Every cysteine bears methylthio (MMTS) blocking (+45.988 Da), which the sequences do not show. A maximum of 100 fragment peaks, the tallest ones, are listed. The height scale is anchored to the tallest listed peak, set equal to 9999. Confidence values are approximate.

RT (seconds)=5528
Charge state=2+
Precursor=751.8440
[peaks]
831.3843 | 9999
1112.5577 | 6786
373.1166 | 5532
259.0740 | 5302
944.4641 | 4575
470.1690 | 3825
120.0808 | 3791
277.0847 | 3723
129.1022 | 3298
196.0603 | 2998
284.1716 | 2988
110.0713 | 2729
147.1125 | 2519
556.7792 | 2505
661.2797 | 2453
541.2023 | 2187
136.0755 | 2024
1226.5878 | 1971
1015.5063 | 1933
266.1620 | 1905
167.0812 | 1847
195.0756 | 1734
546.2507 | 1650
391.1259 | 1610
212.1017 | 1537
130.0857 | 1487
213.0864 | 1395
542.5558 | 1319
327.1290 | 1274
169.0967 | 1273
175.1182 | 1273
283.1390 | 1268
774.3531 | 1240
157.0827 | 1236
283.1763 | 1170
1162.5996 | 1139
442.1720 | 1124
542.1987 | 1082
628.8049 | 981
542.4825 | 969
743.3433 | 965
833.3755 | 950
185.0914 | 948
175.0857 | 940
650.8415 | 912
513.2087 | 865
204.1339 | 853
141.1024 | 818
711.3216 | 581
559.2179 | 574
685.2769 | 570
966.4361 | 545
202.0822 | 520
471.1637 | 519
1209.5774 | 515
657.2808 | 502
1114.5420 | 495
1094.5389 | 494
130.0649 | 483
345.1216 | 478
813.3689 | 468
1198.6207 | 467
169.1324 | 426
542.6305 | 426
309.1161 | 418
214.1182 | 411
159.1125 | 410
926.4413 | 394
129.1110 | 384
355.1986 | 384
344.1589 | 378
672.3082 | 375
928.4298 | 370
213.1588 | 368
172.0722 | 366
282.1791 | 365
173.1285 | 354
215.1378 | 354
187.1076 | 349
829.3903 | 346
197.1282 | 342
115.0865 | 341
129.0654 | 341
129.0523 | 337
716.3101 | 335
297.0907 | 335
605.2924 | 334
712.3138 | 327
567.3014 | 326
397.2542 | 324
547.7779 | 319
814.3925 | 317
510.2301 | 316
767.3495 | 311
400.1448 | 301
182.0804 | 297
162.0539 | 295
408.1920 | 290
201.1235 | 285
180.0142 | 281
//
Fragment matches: 147.1125 y1 +K, 284.1716 y2 +H, 397.2542 y3 +L, 546.2507 y4 +C, 661.2797 y5 +D, 774.3531 y6 +I, 831.3843 y7 +G, 944.4641 y8 +L, 1015.5063 y9 +A, 1112.5577 y10 +P, 556.7792 y10++, 1226.5878 y11 +N, 277.0847 b2 +EM(+15.99), 391.1259 b3 +N, 559.2179 b5 +PA, 672.3082 b6 +L, 129.1022 y1-H2O, 130.0857 y1-NH3, 266.1620 y2-H2O, 813.3689 y7-H2O, 1094.5389 y10-H2O, 547.7779 y10-H2O++, 1209.5774 y11-NH3, 605.2924 y11-NH3++, 213.0864 b2-CH4SO, 259.0740 b2-H2O, 327.1290 b3-CH4SO, 373.1166 b3-H2O, 470.1690 b4-H2O, 541.2023 b5-H2O, 141.1024 PA-CO internal, 169.0967 PA internal, 212.1017 NP internal, 282.1791 PAL internal, 283.1390 NPA internal, 400.1448 CLH internal, 110.0713 H immonium
Best candidate: EM(+15.99)NPALGIDCLHK
Reliability: high
Chemical formula: C62H103N17O20S3 | Error: +0.5 ppm | Explained intensity: 64% | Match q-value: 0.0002 | Protein match: T-complex protein 1 subunit epsilon (CCT5, P48643) | Residues: 484-496 | Protein's organism: Homo sapiens | Order not shown by the fragments: E1-M2

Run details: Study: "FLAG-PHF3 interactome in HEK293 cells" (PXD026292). Sample source (organism): Homo sapiens. The sample: strain: HEK293T; material: cells (anti-FLAG immunoprecipitate); time: 48 h after transfection; extract: glycine eluate, trypsin digest. Proteolytic enzyme: trypsin. Tandem mass spectra were obtained on Q Exactive by means of HCD fragmentation.